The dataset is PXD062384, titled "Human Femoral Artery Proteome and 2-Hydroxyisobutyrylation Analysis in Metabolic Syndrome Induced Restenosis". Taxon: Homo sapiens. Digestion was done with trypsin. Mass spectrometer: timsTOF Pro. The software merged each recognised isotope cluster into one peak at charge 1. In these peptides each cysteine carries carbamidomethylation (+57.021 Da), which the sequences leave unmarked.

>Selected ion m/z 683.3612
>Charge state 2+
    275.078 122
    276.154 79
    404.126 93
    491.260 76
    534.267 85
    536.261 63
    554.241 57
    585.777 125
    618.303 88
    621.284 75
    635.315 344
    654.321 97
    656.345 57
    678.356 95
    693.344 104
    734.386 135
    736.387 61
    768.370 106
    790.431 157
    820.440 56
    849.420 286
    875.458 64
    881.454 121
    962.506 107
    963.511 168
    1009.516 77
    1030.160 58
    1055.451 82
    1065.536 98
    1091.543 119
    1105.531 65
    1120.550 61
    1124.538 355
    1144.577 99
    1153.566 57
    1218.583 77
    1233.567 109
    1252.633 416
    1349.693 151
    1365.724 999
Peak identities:
491.260 → y4
654.321 → y5
768.370 → y6
881.454 → y7
1009.516 → y8
1124.538 → y9
1252.633 → y10
875.458 → b7
618.303 → y10-NH3^2
1365.724 → precursor
ID: IKDQLNYWSAK [almost certain, 99%]
Calculated mass: 1364.7089 Da; Precursor error: -0.7 ppm; Intensity explained: 43%; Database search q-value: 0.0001; Protein match: [F-actin]-monooxygenase MICAL1 (MICAL1, Q8TDZ2); Position in protein: 51-61